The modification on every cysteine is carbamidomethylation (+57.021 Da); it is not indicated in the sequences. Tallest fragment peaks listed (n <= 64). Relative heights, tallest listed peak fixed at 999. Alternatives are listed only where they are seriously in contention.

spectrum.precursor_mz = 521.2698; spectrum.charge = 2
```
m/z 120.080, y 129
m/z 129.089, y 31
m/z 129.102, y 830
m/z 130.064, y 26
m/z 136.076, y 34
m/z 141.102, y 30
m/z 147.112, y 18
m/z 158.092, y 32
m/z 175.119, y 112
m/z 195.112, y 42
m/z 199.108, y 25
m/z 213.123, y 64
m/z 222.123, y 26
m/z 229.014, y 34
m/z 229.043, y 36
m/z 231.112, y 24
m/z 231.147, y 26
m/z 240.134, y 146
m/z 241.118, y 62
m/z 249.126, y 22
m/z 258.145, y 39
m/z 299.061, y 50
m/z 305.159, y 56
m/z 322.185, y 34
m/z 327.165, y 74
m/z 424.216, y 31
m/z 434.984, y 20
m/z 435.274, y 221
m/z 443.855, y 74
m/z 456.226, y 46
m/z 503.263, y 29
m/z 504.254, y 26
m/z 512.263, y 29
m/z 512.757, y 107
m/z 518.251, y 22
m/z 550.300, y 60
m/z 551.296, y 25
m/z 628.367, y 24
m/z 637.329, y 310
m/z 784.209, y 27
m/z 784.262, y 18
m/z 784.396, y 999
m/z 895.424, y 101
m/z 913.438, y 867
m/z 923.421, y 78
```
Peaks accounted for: 175.119 y1 | 322.185 y2 | 435.274 y3 | 550.300 y4 | 637.329 y5 | 784.396 y6 | 913.438 y7 | 258.145 b2 | 158.092 y1-NH3 | 305.159 y2-NH3 | 895.424 y7-H2O | 240.134 b2-H2O | 241.118 b2-NH3 | 512.263 precursor-H2O++ | 512.757 precursor-NH3++ | 120.080 imm(F)
Ranking:
1) KEFSDIFR | near certain
Formula: C48H72N12O14
Precursor mass error: -3.9 ppm
Organism: Homo sapiens
Termini: one end was not made by the enzyme

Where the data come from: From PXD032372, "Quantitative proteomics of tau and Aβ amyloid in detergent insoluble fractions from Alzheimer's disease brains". The sample originates from Homo sapiens. Recorded for this sample: material: frontal cortex; clinical group: Alzheimer's disease. Enzyme: Lys-N. Tandem mass spectra were obtained on Orbitrap Eclipse by means of HCD fragmentation.